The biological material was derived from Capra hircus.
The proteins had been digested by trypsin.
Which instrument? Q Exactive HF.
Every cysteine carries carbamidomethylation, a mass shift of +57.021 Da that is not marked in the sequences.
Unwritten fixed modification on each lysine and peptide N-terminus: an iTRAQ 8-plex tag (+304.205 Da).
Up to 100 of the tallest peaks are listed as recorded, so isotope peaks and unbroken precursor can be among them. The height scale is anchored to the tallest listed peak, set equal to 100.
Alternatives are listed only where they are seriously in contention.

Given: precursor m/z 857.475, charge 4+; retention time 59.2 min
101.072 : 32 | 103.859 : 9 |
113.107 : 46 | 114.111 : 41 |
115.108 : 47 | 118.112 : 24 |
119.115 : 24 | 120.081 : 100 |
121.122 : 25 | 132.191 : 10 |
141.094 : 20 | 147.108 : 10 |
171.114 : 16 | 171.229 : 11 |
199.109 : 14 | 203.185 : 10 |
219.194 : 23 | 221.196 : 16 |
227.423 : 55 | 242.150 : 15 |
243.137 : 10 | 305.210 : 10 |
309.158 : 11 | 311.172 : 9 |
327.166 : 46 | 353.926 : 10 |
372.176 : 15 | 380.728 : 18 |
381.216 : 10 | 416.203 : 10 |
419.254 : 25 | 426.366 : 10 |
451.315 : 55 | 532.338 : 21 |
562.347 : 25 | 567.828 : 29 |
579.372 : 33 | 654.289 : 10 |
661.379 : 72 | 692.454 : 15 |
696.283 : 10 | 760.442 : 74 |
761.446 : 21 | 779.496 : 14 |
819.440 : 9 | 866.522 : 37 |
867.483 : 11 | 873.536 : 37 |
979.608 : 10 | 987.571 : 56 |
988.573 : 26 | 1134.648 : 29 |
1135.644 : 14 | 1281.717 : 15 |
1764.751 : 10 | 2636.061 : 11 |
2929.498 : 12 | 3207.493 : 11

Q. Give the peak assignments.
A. 451.315 is y1 +K; 579.372 is y2 +Q; 692.454 is y3 +L; 779.496 is y4 +S; 866.522 is y5 +S; 979.608 is y6 +I; 419.254 is b1 +N; 532.338 is b2 +L; 661.379 is b3 +E; 760.442 is b4 +V; 873.536 is b5 +L; 987.571 is b6 +N; 1134.648 is b7 +F; 1281.717 is b8 +F; 562.347 is y2-NH3; 171.114 is int PT-CO; 199.109 is int PT; 242.150 is int QI; 327.166 is int PTQ; 372.176 is int IEE; 101.072 is immonium Q; 305.210 is tag ion; 113.107 is reporter; 114.111 is reporter; 115.108 is reporter; 118.112 is reporter; 119.115 is reporter; 121.122 is reporter; 761.446 is b4 13C; 988.573 is b6 13C; 1135.644 is b7 13C

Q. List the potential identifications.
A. NLEVLNFFNNQIEELPTQISSLQK
How sure: 99%